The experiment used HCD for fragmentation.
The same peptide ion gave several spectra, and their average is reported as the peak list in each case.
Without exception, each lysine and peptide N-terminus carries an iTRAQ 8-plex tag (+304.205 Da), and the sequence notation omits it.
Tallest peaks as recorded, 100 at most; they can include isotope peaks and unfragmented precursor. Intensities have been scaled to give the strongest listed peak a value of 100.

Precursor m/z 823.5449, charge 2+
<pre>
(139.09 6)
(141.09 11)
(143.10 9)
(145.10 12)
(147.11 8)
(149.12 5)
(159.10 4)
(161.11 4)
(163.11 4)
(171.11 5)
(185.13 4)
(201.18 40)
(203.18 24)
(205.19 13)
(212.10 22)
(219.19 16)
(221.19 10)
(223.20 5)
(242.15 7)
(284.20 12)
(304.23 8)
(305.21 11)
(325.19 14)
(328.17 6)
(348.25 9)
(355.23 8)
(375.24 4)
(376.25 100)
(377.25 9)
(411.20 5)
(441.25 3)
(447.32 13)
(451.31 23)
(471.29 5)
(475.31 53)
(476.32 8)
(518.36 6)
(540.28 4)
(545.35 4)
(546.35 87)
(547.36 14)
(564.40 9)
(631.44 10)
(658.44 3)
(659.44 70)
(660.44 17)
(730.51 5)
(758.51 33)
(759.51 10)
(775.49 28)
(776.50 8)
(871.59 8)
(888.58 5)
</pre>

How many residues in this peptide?
Peptide length = 10 residues.

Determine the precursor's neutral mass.
1645.075 Da, obtained as 2 × (m/z − 1.00728).

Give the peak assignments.
451.31 (y(1) +K); 564.40 (y(2) +L); 775.49 (y(4) +PN); 888.58 (y(5) +L); 376.25 (b(1) +A); 475.31 (b(2) +V); 546.35 (b(3) +A); 659.44 (b(4) +L); 758.51 (b(5) +V); 871.59 (b(6) +L); 660.44 (y(3)-H2O); 348.25 (a(1)); 447.32 (a(2)); 518.36 (a(3)); 631.44 (a(4)); 730.51 (a(5)); 171.11 (internal VA); 185.13 (internal AL); 212.10 (internal PN); 284.20 (internal VAL); 325.19 (internal LPN); 305.21 (whole tag); 377.25 (b(1) M+1); 476.32 (b(2) M+1); 547.36 (b(3) M+1); 759.51 (b(5) M+1); 776.50 (y(4) M+1)

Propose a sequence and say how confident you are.
AVALVLPNLK (99%)

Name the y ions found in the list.
y1, y2, y4 and y5.

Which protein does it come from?
Glyceraldehyde-3-phosphate dehydrogenase GAPA1, chloroplastic (GAPA1, P25856), residues 276 to 285 (other genes whose proteins hold it: 1).

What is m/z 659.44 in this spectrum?
The identity of the m/z 659.44 peak is b(4): the first 4 residues (AVAL), charge 1+.

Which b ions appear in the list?
b1, b2, b3, b4, b5 and b6.